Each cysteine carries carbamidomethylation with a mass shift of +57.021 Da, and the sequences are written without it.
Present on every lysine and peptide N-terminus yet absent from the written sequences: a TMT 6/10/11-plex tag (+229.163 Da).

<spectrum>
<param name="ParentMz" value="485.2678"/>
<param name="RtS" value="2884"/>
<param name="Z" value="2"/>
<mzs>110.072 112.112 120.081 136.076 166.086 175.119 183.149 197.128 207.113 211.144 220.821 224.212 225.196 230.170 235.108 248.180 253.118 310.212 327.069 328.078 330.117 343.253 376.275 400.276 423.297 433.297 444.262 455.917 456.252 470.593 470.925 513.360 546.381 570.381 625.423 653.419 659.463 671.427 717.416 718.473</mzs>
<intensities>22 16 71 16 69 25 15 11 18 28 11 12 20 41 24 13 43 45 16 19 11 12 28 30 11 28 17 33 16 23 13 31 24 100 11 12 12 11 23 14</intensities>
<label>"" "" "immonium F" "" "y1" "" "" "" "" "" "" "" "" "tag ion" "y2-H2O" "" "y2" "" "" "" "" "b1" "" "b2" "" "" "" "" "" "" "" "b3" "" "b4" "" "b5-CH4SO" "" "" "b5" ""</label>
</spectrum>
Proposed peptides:
  LGIGM[Oxidation]SF: 0.99
Mods: oxidation on M5 | Precursor error: +0.7 ppm | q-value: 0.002 | From protein: ABC transporter ATP-binding protein (DQK91_11760, A0A6P1ZJG6) | Protein positions: 78-84 | Taxon: Oceanidesulfovibrio marinus | Precursor neutral mass: 968.521 Da | Residues whose order the peaks leave open: none

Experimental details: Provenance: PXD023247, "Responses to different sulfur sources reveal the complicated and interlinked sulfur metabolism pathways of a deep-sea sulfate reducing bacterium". Source species: Oceanidesulfovibrio marinus. Sample conditions: run type: fraction series; strain: CS1; material: cells. Proteins were cut into peptides with trypsin. Which instrument and fragmentation? Q Exactive Plus and HCD.